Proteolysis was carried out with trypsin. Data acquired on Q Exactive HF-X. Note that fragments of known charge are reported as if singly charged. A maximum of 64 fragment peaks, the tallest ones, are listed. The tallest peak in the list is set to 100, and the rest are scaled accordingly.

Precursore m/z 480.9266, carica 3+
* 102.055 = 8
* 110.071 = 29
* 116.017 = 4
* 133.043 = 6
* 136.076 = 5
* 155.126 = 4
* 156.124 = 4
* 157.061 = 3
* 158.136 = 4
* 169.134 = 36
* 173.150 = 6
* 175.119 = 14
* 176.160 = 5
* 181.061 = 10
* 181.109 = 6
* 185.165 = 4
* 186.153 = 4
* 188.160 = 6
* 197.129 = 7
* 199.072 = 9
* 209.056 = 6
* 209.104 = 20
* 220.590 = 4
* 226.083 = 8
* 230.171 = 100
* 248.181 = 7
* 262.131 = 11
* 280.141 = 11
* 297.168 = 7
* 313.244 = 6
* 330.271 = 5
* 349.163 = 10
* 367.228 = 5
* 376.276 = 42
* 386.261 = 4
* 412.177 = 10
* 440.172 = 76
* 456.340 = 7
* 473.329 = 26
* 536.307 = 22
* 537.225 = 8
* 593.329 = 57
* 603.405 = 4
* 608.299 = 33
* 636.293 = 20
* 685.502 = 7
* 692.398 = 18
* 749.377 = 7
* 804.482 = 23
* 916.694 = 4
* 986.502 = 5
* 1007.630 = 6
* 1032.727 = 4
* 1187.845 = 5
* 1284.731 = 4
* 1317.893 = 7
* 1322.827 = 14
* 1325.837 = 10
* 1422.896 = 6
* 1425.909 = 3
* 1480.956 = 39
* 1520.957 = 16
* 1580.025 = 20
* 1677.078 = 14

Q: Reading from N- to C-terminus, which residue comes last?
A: Lysine (K)

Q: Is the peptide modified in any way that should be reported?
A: Yes, report carbamidomethylation on C4, carbamidomethylation on C10 and a TMT 6/10/11-plex tag on K11.

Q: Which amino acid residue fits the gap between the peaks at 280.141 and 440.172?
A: The step is 160.031; cysteine (C) with carbamidomethylation has residue mass 160.031 and matches it.

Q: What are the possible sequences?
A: HAAC[+57.0215]PVLVGC[+57.0215]K[+229.1629]
How sure: 99%

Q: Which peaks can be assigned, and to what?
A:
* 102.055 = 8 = unknown
* 110.071 = 29 = imm(H)
* 116.017 = 4 = unknown
* 133.043 = 6 = imm(C(cam))
* 136.076 = 5 = unknown
* 155.126 = 4 = unknown
* 156.124 = 4 = unknown
* 157.061 = 3 = unknown
* 158.136 = 4 = unknown
* 169.134 = 36 = unknown
* 173.150 = 6 = unknown
* 175.119 = 14 = unknown
* 176.160 = 5 = unknown
* 181.061 = 10 = unknown
* 181.109 = 6 = a2+
* 185.165 = 4 = unknown
* 186.153 = 4 = unknown
* 188.160 = 6 = unknown
* 197.129 = 7 = unknown
* 199.072 = 9 = unknown
* 209.056 = 6 = unknown
* 209.104 = 20 = b2+
* 220.590 = 4 = b4++
* 226.083 = 8 = unknown
* 230.171 = 100 = intact tag
* 248.181 = 7 = unknown
* 262.131 = 11 = b3-H2O+
* 280.141 = 11 = b3+
* 297.168 = 7 = y3++
* 313.244 = 6 = unknown
* 330.271 = 5 = unknown
* 349.163 = 10 = unknown
* 367.228 = 5 = unknown
* 376.276 = 42 = y1+
* 386.261 = 4 = unknown
* 412.177 = 10 = a4+
* 440.172 = 76 = b4+
* 456.340 = 7 = unknown
* 473.329 = 26 = unknown
* 536.307 = 22 = y2+
* 537.225 = 8 = b5+
* 593.329 = 57 = y3+
* 603.405 = 4 = unknown
* 608.299 = 33 = a6+
* 636.293 = 20 = b6+
* 685.502 = 7 = unknown
* 692.398 = 18 = y4+
* 749.377 = 7 = b7+
* 804.482 = 23 = unknown
* 916.694 = 4 = unknown
* 986.502 = 5 = unknown
* 1007.630 = 6 = unknown
* 1032.727 = 4 = unknown
* 1187.845 = 5 = unknown
* 1284.731 = 4 = unknown
* 1317.893 = 7 = unknown
* 1322.827 = 14 = unknown
* 1325.837 = 10 = unknown
* 1422.896 = 6 = unknown
* 1425.909 = 3 = unknown
* 1480.956 = 39 = unknown
* 1520.957 = 16 = unknown
* 1580.025 = 20 = unknown
* 1677.078 = 14 = unknown

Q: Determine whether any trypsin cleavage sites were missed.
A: Zero.

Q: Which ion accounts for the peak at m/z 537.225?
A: The identity of the m/z 537.225 peak is b5+: the first 5 residues (HAACP), charge 1+.

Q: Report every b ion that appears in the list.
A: b2, b3, b4, b5, b6 and b7.

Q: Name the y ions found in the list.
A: y1, y2, y3 and y4.